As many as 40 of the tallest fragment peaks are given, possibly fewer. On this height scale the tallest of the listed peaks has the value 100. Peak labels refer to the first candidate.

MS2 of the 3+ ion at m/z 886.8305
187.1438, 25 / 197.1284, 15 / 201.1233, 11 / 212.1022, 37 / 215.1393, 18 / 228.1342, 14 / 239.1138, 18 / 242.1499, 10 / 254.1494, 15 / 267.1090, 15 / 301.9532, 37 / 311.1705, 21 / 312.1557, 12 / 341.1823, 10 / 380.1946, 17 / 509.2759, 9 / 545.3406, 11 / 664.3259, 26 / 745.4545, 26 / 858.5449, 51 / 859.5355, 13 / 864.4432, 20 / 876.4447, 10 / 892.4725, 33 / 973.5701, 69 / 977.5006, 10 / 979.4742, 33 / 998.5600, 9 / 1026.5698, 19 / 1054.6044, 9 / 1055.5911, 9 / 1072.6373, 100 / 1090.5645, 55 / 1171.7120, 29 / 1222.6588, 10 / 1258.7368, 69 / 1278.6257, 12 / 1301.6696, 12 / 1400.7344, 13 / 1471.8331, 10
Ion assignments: y4 = 545.3406 | y6 = 745.4545 | y7 = 858.5449 | y8 = 973.5701 | y9 = 1072.6373 | y10 = 1171.7120 | y11 = 1258.7368 | y13 = 1471.8331 | y22^2 = 1222.6588 | b2 = 215.1393 | b8 = 892.4725 | b10 = 1090.5645 | b12 = 1301.6696 | b13 = 1400.7344 | b2-18 = 197.1284 | b3-18 = 254.1494 | b10-64 = 1026.5698 | a2 = 187.1438 | TV internal = 201.1233 | PN internal = 212.1022 | PNV internal = 311.1705 | PTPNV internal = 509.2759
Likeliest peptide: LTGM(+15.99)AFRVPTPNVSVVDLTVRLEK (60%); or ITGM(+15.99)AFRVPTPNVSVVDLTVRLEK (40%)
The sequence fits with Ile and with Leu.

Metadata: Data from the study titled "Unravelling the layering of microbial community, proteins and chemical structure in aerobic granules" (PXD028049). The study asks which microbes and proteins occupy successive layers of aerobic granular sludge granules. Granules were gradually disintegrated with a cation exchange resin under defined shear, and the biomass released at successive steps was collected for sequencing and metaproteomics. Recorded for this sample: organism: microbial community (aerobic granular sludge); extract: cation exchange resin layer extraction, protein. Proteins were cut into peptides with trypsin. Measured on Q Exactive HF.